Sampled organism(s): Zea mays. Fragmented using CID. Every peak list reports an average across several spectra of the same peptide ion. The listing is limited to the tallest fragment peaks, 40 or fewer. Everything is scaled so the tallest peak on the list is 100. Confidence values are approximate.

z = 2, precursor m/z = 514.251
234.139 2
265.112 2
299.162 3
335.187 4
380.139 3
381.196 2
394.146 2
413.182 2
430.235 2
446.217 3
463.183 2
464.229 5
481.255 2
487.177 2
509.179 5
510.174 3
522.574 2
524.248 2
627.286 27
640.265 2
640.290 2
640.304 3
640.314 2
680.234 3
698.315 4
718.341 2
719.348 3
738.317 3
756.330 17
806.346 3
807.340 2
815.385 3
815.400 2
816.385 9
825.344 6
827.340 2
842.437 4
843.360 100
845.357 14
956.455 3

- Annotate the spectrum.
  234.14 is y(2)+, 335.19 is y(3)+, 464.23 is y(4)+, 627.29 is y(5)+, 756.33 is y(6)+, 843.36 is y(7)+, 956.46 is y(8)+, 446.22 is y(4)-H2O+, 738.32 is y(6)-H2O+, 825.34 is y(7)-H2O+, 413.18 is y(7)-H2O++, 380.14 is int(SEY), 509.18 is int(SEYE), 510.17 is int(SEYE) 13C

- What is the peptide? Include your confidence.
  AISEYETSK
Confidence: secure
Alternative assignments: -

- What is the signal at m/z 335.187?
  The peak at m/z 335.187 is the ion y(3)+, which here means the last 3 residues (TSK), charge 1+.

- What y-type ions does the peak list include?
  y2, y3, y4, y5, y6, y7 and y8.

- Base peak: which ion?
  You are looking at y(7)+ at m/z 843.360, which corresponds to the last 7 residues (SEYETSK), charge 1+.